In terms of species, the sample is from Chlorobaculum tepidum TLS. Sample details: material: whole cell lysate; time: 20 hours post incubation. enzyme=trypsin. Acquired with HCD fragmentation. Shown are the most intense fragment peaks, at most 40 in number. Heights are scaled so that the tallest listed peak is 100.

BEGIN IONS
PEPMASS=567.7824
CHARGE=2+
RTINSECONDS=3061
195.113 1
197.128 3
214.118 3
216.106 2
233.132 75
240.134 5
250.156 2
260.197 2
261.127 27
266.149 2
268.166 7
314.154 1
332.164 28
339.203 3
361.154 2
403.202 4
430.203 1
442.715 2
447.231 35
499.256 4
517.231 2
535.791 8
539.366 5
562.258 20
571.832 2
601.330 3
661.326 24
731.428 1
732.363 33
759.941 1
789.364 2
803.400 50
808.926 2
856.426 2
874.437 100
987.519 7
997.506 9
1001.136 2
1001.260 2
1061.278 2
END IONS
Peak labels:
* 447.231 = y(5)
* 562.258 = y(6) +D
* 661.326 = y(7) +V
* 732.363 = y(8) +A
* 803.400 = y(9) +A
* 874.437 = y(10) +A
* 987.519 = y(11) +I
* 261.127 = b(2) +M[Oxidation]I
* 332.164 = b(3) +A
* 403.202 = b(4) +A
* 430.203 = y(5)-NH3
* 856.426 = y(10)-H2O
* 197.128 = b(2)-CH4SO
* 268.166 = b(3)-CH4SO
* 314.154 = b(3)-H2O
* 339.203 = b(4)-CH4SO
* 233.132 = a(2)
* 214.118 = int AAA
Candidates, best first: {"M[Oxidation]IAAAVDGGASR": "firm, 99%"}
PTMs: oxidation on M1 | Chemical formula: C45H79N15O17S | Mass error: +0.3 ppm | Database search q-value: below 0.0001 | Taxon: Chlorobaculum tepidum | Observed mass: 1133.550 Da